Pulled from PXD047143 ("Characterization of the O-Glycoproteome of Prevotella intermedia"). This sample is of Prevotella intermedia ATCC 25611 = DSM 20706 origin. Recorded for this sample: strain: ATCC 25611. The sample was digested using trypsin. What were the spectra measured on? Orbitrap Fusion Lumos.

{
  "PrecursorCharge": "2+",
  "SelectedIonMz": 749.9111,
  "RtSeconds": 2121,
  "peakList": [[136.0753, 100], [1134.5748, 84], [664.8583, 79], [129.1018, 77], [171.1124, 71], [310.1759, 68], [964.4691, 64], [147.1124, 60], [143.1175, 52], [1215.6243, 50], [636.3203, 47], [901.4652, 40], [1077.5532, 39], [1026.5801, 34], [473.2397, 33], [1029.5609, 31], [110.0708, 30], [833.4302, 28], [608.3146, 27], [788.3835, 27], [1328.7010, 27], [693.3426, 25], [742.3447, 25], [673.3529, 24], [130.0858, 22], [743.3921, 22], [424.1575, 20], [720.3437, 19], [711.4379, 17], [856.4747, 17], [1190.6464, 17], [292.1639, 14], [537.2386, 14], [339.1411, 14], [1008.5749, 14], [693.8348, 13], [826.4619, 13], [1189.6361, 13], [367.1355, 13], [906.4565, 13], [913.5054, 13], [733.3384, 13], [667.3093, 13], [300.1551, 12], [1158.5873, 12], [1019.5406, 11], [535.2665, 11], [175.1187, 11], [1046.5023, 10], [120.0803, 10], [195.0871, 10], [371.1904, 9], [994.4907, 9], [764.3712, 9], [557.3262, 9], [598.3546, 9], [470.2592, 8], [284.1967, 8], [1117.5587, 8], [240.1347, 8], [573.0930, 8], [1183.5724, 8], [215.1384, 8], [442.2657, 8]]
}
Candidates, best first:
1. AVLGEKIDSIYYK (prob. 99%)
Elemental formula: C70H111N15O21 | Precursor mass error: -0.2 ppm | Residues whose order the peaks leave open: A1-V2, G4-E5
Labelled peaks:
  129.1018 y1-H2O
  130.0858 y1-NH3
  136.0753 imm Y
  143.1175 a2
  147.1124 y1
  171.1124 b2
  284.1967 b3
  292.1639 y2-H2O
  300.1551 int LGE
  310.1759 y2
  442.2657 a5
  470.2592 b5
  473.2397 y3
  598.3546 b6
  608.3146 y10++
  664.8583 y11++
  673.3529 y5
  711.4379 b7
  788.3835 y6
  826.4619 b8
  901.4652 y7
  913.5054 b9
  1008.5749 b10-H2O
  1026.5801 b10
  1029.5609 y8
  1189.6361 b11
  1190.6464 b11 M+1
  1215.6243 y10
  1328.7010 y11